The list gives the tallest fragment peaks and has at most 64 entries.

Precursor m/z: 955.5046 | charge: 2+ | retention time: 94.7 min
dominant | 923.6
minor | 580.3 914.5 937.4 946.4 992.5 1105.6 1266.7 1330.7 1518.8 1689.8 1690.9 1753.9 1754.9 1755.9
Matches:
1. [+304.2071]-STSPWEIAM[+15.9949]LVAER - good, 90%
Modified residues: a TMTpro tag on the N-terminus and oxidation on M9 | Precursor error: +0.3 ppm | Bond coverage: 3 of 13 | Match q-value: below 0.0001 | Protein match: Monooxygenase (KY5_6676, A0A291QJQ1) | Taxon: Streptomyces formicae | Measured neutral mass: 1908.995 Da | Residues the ladder does not order: S1-S3, P4-E6, A8-R14
Annotated peaks: 1330.7 (y11); 992.5 (b6); 1105.6 (b7); 580.3 (b3)

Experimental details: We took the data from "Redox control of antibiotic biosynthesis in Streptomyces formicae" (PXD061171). Species sampled: Streptomyces formicae. Conditions of this sample: material: whole-cell biomass; medium: SFM agar; time: 5 days growth. Digestion: trypsin. Peptides were fragmented with CID and the spectra were recorded on Orbitrap Eclipse. Fragment tolerance: 0.5 m/z.